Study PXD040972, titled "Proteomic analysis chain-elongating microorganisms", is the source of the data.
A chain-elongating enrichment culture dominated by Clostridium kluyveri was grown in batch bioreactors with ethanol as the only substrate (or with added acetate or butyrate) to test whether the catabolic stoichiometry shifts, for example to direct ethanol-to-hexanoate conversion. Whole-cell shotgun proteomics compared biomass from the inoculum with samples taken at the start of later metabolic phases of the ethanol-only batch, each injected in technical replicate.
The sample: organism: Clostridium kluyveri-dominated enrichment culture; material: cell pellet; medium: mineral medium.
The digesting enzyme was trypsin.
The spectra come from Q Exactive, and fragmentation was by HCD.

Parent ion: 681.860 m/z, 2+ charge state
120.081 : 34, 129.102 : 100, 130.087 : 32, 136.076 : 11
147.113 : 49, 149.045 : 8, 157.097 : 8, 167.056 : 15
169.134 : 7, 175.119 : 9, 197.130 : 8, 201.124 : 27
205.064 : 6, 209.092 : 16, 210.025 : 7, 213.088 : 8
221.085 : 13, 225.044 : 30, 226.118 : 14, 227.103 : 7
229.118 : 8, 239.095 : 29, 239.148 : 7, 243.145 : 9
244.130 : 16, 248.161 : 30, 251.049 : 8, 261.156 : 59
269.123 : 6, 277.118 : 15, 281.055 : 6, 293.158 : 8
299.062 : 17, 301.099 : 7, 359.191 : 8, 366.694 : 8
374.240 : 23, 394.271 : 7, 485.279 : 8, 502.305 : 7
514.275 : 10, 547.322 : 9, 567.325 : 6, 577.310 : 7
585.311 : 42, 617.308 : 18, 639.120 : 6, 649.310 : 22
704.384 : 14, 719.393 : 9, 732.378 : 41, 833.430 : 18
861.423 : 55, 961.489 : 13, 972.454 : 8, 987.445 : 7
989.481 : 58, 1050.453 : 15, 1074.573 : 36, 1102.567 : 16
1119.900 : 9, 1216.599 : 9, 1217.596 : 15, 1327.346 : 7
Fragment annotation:
120.081,Imm-F
129.102,y_1-H2O
130.087,y_1-NH3
147.113,y_1
243.145,y_2-H2O
244.130,y_2-NH3
261.156,y_2
277.118,int. FE
293.158,b_7++
366.694,b_8++
374.240,y_3
502.305,y_4
514.275,b_6
585.311,b_7
704.384,a_8
732.378,b_8
833.430,a_9
861.423,b_9
961.489,a_10
972.454,b_10-NH3
989.481,b_10
1074.573,a_11
1102.567,b_11
1216.599,b_12
Possible identities:
1) RGGATAAFEQLNK (0.99)
Modifications: none
Monoisotopic mass: 1361.7052 Da
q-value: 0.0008